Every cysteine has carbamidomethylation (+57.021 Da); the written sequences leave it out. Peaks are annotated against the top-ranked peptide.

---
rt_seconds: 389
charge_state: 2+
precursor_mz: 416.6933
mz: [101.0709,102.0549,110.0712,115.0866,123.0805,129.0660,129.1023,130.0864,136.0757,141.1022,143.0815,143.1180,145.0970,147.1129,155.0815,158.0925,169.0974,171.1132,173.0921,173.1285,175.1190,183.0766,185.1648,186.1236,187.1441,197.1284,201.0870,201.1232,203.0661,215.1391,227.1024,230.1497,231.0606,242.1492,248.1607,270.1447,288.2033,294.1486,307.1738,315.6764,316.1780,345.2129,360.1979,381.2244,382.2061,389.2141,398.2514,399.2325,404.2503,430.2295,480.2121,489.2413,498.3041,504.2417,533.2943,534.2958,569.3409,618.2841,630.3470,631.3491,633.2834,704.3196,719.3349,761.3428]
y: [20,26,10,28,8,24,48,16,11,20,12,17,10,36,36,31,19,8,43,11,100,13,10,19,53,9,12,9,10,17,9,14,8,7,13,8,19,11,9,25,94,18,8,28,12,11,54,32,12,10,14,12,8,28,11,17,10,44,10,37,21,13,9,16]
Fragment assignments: 101.0709 = a2+, 102.0549 = imm E, 129.0660 = b2+, 158.0925 = y1-NH3+, 175.1190 = y1+, 389.2141 = y3+, 504.2417 = y4+, 633.2834 = y5+, 704.3196 = y6+, 761.3428 = y7+
What it could be: {"AGAEDVDR": "99%"}
Calculated mass: 831.3723 Da | Precursor error: -0.3 ppm | Cleavages seen: 6 of 7 | Neutral mass: 831.372 Da | Order not fixed by the main ion series: V6-D7

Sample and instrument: Enzyme: trypsin. Recorded with HCD fragmentation (instrument: Orbitrap Exploris 480).